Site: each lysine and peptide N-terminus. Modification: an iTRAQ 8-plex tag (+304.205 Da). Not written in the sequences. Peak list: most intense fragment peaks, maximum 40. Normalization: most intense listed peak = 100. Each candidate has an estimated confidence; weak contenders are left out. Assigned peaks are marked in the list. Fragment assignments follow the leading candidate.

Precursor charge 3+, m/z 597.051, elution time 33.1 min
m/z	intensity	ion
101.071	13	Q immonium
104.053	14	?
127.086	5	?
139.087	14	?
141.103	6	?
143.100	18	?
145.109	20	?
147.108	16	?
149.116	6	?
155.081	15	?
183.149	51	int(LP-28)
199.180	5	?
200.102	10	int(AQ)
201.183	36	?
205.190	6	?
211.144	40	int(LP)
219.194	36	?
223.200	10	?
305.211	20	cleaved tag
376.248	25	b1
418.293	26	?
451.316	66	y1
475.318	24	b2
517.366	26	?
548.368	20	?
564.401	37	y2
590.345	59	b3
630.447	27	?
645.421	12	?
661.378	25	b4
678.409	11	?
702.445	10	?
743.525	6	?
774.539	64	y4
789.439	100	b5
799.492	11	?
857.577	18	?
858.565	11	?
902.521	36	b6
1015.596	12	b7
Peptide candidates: {"AVDAQLLPLIK": "firm, 99%"}
Mods: only the fixed ones; Molecular formula: C69[13C]14H145N19[15N]2O21; Calculated mass: 1788.1334 Da; Species: Acanthochromis polyacanthus; Neutral mass: 1788.131 Da; Residues the ladder does not order: P8-L9
Likely also present: LVLLNMPGPPK [z=3] - b2 517.366, y2 548.368, b3 630.447, y3 645.421, y4 702.445, y5 799.492, b5 857.577

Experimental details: The sample under study is from Acanthochromis polyacanthus. Sample conditions: material: whole brain; time: juvenile, 5 weeks old; extract: protein, tryptic peptides, SCX fractionated; mixed channels: control and elevated CO2 (short-term, long-term, inter-generational) for sensitive and tolerant parental phenotypes. The digest was prepared with trypsin. Analysis was carried out on Q Exactive HF.